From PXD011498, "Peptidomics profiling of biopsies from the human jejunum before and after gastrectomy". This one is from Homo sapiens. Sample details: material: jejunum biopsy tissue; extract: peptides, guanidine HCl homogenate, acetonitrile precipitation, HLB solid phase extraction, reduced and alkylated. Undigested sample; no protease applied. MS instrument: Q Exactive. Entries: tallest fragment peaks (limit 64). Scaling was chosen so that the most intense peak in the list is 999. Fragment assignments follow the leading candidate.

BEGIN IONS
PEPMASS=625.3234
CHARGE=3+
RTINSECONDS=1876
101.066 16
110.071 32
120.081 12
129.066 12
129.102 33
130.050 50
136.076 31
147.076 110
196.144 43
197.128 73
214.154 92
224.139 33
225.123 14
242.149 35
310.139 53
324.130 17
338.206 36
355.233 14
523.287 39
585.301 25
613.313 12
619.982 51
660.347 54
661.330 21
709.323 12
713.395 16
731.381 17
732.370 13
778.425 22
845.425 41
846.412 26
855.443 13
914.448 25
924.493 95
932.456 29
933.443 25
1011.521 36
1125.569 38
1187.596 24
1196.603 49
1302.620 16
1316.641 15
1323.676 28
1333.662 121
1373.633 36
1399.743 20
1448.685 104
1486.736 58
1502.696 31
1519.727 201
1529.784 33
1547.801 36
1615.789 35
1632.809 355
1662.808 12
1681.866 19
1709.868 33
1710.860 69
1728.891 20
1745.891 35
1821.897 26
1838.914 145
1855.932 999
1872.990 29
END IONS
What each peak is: y1 +Q 147.08, y2 +Y 310.14, y4 +KF 585.30, y5 +K 713.40, y7 +PN 924.49, y8 +S 1011.52, y9 +N 1125.57, y10 +A 1196.60, y11 +H 1333.66, y12 +D 1448.69, y13 +A 1519.73, y14 +L 1632.81, y15 +L 1745.89, b2 +QL 242.15, b3 +L 355.23, y1-H2O 129.07, y1-NH3 130.05, y11-NH3 1316.64, y13-NH3 1502.70, y14-NH3 1615.79, b2-H2O 224.14, b2-NH3 225.12, b3-NH3 338.21, b5-H2O 523.29, b6-H2O 660.35, b6-NH3 661.33, b7-H2O 731.38, b7-NH3 732.37, b8-H2O 845.43, b8-NH3 846.41, b9-H2O 932.46, b9-NH3 933.44, b13-H2O 1399.74, b14-NH3 1547.80, b15-H2O 1709.87, b15-NH3 1710.86, b15-H2O++ 855.44, a2 214.15, int. ADH 324.13, int. PNKKFY 778.43, H immonium 110.07, F immonium 120.08, Y immonium 136.08
Proposed sequence: QLLADHANSPNKKFYQ
ID confidence: very high
Modifications: none; Chemical formula: C84H128N24O25; Precursor mass error: +0.1 ppm; Backbone bonds with an ion: 13 of 15; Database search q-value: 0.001; Protein's organism: Homo sapiens; Neutral mass: 1872.948 Da; Stretches of unproven order: P10-N11, K13-F14